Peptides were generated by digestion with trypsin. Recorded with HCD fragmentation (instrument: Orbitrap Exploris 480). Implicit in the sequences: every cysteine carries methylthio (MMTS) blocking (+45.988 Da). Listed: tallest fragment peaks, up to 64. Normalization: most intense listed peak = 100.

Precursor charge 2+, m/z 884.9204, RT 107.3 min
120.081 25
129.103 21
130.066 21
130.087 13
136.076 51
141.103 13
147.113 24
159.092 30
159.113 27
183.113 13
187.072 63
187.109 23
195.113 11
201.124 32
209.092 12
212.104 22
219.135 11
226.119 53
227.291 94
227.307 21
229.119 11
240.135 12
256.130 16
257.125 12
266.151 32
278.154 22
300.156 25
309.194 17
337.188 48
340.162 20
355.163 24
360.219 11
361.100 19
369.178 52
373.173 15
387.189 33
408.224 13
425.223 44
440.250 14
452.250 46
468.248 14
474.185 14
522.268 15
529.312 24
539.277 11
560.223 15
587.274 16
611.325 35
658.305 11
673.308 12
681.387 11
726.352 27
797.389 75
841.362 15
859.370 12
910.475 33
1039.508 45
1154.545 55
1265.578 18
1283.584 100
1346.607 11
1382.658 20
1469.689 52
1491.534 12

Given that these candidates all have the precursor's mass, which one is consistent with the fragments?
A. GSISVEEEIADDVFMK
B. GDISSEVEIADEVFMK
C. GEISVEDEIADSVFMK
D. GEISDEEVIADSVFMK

Candidate C. Count of matched b and y ions: 3 for A, 4 for B, 16 for C and 13 for D.

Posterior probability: 99%
Marked peaks:
- 147.113: y1
- 278.154: y2
- 425.223: y3
- 611.325: y5
- 726.352: y6
- 797.389: y7
- 910.475: y8
- 1039.508: y9
- 1154.545: y10
- 1283.584: y11
- 1382.658: y12
- 1469.689: y13
- 187.072: b2
- 300.156: b3
- 387.189: b4
- 859.370: b8
- 129.103: y1-H2O
- 130.087: y1-NH3
- 1265.578: y11-H2O
- 369.178: b4-H2O
- 468.248: b5-H2O
- 841.362: b8-H2O
- 159.113: int SV-CO
- 183.113: int IS-H2O
- 187.109: int SV
- 201.124: int IS
- 229.119: int VE
- 373.173: int ADSV
- 120.081: immonium F